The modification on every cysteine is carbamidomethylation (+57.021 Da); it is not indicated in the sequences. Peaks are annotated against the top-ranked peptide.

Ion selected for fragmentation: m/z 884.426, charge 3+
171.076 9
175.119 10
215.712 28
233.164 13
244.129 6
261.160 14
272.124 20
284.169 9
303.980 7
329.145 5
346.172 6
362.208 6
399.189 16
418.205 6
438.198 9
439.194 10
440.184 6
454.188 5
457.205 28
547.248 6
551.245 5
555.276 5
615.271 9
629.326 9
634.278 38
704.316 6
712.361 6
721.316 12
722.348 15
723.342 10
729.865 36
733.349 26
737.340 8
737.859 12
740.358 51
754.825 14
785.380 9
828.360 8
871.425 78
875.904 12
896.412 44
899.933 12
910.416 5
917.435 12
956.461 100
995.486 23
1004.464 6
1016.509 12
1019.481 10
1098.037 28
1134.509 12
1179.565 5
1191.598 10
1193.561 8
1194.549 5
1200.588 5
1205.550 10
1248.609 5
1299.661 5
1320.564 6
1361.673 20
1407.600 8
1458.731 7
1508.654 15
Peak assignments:
- y1, 175.119
- y3, 418.205
- y4, 547.248
- y5, 634.278
- y6, 733.349
- y7, 896.412
- y8, 995.486
- y10, 1191.598
- y11, 1248.609
- y12, 1361.673
- y13, 1458.731
- y13(2+), 729.865
- y16(2+), 871.425
- y17(2+), 899.933
- y18(2+), 956.461
- y21(2+), 1098.037
- b3, 272.124
- b4, 329.145
- b5, 457.205
- b8, 740.358
- b5-18, 439.194
- b5-17, 440.184
- b8-18, 722.348
- a3, 244.129
- a8, 712.361
- internal-P(+15.99)G, 171.076
- internal-VVY, 362.208
- internal-P(+15.99)GPP(+15.99)G, 438.198
- internal-P(+15.99)GP(+15.99)P(+15.99)GP, 551.245
- internal-P(+15.99)GPVVY, 629.326
Candidate peptides:
* DGVGQP(+15.99)GLP(+15.99)GP(+15.99)P(+15.99)GPP(+15.99)GPVVYVSEQDR (moderate)
Observed mass: 2650.256 Da

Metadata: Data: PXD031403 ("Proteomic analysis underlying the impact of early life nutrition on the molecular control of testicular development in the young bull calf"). The biological material was derived from Bos taurus. Experimental condition: material: testes parenchyma. Protease for the digest: trypsin. Instrument: Q Exactive; fragmentation: HCD.